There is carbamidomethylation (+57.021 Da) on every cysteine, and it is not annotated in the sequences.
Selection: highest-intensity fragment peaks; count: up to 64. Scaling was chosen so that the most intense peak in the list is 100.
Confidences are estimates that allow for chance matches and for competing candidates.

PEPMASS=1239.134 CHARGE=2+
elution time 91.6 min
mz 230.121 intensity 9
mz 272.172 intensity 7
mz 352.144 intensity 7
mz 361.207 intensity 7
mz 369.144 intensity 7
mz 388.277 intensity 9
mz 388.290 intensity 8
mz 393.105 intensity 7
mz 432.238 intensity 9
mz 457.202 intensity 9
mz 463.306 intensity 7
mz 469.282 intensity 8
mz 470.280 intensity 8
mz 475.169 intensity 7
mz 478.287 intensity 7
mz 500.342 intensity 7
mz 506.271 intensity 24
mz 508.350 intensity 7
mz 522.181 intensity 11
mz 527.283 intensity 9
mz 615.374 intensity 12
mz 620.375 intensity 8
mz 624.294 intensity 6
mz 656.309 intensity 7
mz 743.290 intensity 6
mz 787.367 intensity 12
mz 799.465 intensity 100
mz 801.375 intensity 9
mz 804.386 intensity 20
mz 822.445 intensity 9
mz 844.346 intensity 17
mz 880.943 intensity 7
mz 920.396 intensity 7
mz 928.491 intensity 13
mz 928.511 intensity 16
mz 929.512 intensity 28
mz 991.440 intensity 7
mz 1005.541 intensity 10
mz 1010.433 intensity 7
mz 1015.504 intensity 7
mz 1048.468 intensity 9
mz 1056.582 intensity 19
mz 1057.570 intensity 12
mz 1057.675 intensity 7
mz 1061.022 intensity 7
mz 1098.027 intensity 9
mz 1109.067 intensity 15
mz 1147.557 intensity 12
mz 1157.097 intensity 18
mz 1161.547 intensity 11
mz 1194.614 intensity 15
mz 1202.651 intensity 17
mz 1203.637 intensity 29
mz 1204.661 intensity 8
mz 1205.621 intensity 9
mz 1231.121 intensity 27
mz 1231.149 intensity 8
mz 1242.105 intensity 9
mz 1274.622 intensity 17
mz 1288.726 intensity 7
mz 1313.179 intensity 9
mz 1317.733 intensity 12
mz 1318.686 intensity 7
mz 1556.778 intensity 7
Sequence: ALVNENYDELIFQEPSDLLVR
Estimated probability: 0.90
Modifications: none | Intensity explained: 38% | Bond coverage: 9 of 20 | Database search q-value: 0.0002
Ion assignments:
- internal VNEN, 457.202
- internal ENYD, 522.181
- b5, 527.283
- y5, 615.374
- b6-NH3, 624.294
- b7-NH3, 787.367
- y7, 799.465
- b7, 804.386
- y8, 928.511
- b9, 1048.468
- y9, 1056.582
- b10, 1161.547
- y20-H2O 2+, 1194.614
- y10, 1203.637
- b11, 1274.622

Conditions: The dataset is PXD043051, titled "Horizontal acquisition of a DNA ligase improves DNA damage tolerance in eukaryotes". This one is from Adineta vaga. Recorded for this sample: material: whole animal soluble protein extract. Digestion enzyme: trypsin. Recorded on timsTOF Pro.